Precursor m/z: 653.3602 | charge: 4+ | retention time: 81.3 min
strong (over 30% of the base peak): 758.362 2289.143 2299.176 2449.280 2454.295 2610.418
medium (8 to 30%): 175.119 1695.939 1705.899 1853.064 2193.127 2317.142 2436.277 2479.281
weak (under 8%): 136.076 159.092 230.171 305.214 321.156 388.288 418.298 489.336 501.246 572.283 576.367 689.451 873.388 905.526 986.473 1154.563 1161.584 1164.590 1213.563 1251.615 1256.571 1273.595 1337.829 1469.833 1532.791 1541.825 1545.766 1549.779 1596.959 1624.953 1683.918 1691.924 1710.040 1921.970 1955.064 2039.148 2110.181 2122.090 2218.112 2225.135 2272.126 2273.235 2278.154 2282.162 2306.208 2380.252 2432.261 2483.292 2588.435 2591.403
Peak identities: -
Peptide candidates: not identified
Precursor neutral mass: 2609.412 Da

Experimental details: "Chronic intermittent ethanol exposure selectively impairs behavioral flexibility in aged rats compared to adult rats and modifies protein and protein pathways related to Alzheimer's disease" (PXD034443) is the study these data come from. Biological source: Rattus norvegicus. Recorded for this sample: material: hippocampus; time: young adult (8 weeks old at start); tmt mix: ethanol gavage and water gavage rats; fraction: 14. Proteolytic enzyme: trypsin. The mass spectrometer used for acquisition was Q Exactive HF.